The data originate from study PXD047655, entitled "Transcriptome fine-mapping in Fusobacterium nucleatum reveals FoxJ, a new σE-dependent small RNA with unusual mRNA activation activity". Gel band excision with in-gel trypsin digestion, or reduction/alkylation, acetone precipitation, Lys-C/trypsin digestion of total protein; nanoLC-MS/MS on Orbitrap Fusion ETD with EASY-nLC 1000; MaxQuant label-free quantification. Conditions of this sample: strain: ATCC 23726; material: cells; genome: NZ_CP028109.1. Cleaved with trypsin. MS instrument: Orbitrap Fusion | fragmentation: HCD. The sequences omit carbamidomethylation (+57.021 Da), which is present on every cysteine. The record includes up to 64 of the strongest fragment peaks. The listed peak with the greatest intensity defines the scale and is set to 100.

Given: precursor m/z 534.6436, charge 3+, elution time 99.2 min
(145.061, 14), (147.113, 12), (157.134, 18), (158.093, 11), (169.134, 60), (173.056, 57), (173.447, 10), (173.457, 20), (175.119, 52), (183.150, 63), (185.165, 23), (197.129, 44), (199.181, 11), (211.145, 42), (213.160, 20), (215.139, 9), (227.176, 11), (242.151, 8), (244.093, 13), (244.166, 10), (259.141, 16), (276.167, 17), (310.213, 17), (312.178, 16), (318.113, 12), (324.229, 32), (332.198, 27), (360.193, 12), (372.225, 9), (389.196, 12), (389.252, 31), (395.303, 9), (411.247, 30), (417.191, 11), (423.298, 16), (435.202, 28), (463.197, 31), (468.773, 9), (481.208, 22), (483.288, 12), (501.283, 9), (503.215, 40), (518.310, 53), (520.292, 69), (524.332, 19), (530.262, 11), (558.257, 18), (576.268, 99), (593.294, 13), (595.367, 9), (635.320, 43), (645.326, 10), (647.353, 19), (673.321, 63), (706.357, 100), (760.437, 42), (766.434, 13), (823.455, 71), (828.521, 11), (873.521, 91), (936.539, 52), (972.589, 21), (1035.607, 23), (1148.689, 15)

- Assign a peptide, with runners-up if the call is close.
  {"DGAPILVLGGNALVHR": 0.99}

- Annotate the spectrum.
  823.455: y8, 173.056: b2, 518.310: y10++, 175.119: y1, 936.539: y9, 324.229: int PIL, 411.247: y3, 1035.607: y10, 524.332: y4, 423.298: int PILV, 312.178: y2, 1148.689: y11, 145.061: a2, 244.093: b3, 766.434: y7, 158.093: y1-NH3, 595.367: y5, 468.773: y9++

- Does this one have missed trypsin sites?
  None present.

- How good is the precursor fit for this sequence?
  The error is +2.5 ppm relative to the theoretical m/z of 534.6423.

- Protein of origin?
  Uncharacterized protein (HMPREF0397_0071, D5RA36), residues 232 to 247.

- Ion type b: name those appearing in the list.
  b2 and b3.